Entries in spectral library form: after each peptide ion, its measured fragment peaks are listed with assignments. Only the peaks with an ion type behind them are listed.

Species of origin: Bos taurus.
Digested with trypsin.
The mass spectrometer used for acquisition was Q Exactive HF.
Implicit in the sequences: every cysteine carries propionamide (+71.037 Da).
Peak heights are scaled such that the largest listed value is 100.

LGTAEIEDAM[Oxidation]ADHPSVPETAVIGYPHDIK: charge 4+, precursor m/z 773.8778
215.139	7	internal-EI-CO
227.103	11	internal-PE
235.119	6	internal-HP
243.134	4	internal-EI
254.152	11	b3-H2O+
260.198	17	y2+
272.160	12	b3+
284.123	5	internal-TAE-H2O
302.134	6	internal-TAE
310.141	26	internal-PET-H2O
314.171	4	internal-AEI
325.187	9	b4-H2O+
328.150	12	internal-PET
343.198	5	b4+
350.147	11	internal-DHP
359.157	7	internal-GTAE
375.223	5	y3+
399.186	12	internal-PETA
444.245	5	a5+
454.229	13	b5-H2O+
463.226	5	internal-PHDI
471.756	10	y8++
472.244	10	b5+
498.255	7	internal-PETAV
512.280	8	y4+
567.311	5	b6-H2O+
591.324	4	y5-H2O+
609.336	65	y5+
720.380	5	y13++
818.373	14	b16-H2O++
827.374	14	b16++
829.420	100	y7+
942.502	62	y8+
981.937	9	b19-H2O++
990.945	4	b19++
1017.455	9	b20-H2O++
1026.451	4	b20++
1041.574	17	y9+
1112.604	5	y10+
1213.658	4	y11+
1254.583	4	y23++
1653.727	11	b16+
How sure: confident

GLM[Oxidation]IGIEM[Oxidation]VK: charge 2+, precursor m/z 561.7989
84.045	5	E-H2O immonium
84.081	7	K-NH3 immonium
86.097	100	L/I immonium
102.055	6	E immonium
129.102	11	y1-H2O+
130.087	6	y1-NH3+
143.118	18	a2+
147.113	13	y1+
171.112	18	b2+
246.181	4	y2+
254.149	5	b3-CH4SO+
318.147	29	b3+
329.217	3	y3-CH4SO+
393.217	3	y3+
444.743	7	y8-CH4SO++
447.189	3	internal-GIEM[Oxidation]
458.258	3	y4-CH4SO+
476.743	4	y8++
522.258	7	y4+
529.797	5	parent-CH4SO++
628.365	16	y6-CH4SO+
635.341	4	y5+
692.362	36	y6+
741.450	11	y7-CH4SO+
805.449	16	y7+
888.482	3	y8-CH4SO+
How sure: confident

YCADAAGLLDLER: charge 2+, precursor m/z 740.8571
102.055	7	E immonium
136.076	100	Y immonium
175.119	43	y1+
201.123	38	internal-LD-CO
229.118	19	internal-LD
246.091	8	internal-CA
287.135	6	y2-NH3+
310.121	50	a2+
338.116	31	b2+
361.117	17	internal-CAD
417.247	26	y3+
524.185	9	b4+
532.275	12	y4+
645.356	16	y5+
758.437	9	y6+
815.461	52	y7+
886.499	58	y8+
957.534	36	y9+
1072.567	50	y10+
1143.603	73	y11+
How sure: confident

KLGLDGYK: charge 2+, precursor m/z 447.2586
84.081	100	K-NH3 immonium
86.097	51	L/I immonium
88.040	8	D immonium
129.102	78	y1-H2O+
130.087	10	y1-NH3+
136.076	15	Y immonium
147.113	20	y1+
310.175	7	y2+
367.197	15	y3+
438.744	7	parent-NH3++
652.327	21	y6+
765.411	15	y7+
How sure: confident

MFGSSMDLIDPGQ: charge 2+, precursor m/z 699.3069
101.071	7	Q immonium
104.053	5	M immonium
120.081	10	F immonium
127.086	2	internal-PG-CO
129.066	2	y1-H2O+
130.050	16	y1-NH3+
147.076	54	y1+
155.081	9	internal-PG
185.092	7	internal-DP-CO
187.072	10	y2-NH3+
201.123	3	internal-DL-CO
204.098	40	y2+
205.098	2	internal-FG
213.087	11	internal-DP
229.118	3	internal-DL
251.121	9	a2+
270.110	5	internal-DPG
279.117	6	b2+
283.139	5	y3-H2O+
284.125	5	y3-NH3+
301.150	100	y3+
334.106	4	internal-SMD
336.137	4	b3+
342.203	3	internal-DLI
398.167	8	y4-H2O+
399.150	2	y4-NH3+
416.177	30	y4+
447.188	3	internal-SMDL
492.187	4	b5-H2O+
756.260	7	b7+
841.354	2	a8+
851.347	3	b8-H2O+
869.349	5	b8+
How sure: confident

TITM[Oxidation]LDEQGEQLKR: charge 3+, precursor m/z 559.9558
175.119	16	y1+
187.144	100	a2+
215.139	17	b2+
245.077	3	internal-DE
249.091	11	internal-TM[Oxidation]
261.124	4	internal-M[Oxidation]L
303.212	4	y2+
416.297	3	y3+
429.743	4	y7++
485.261	4	y8-H2O++
494.260	5	y8++
544.355	8	y4+
551.776	10	y9++
554.282	5	parent-NH3+++
608.315	15	y10++
681.841	4	y11++
700.358	18	y12-CH4SO++
730.417	13	y6+
732.364	30	y12++
858.473	6	y7+
987.519	8	y8+
1102.548	9	y9+
1215.632	9	y10+
How sure: confident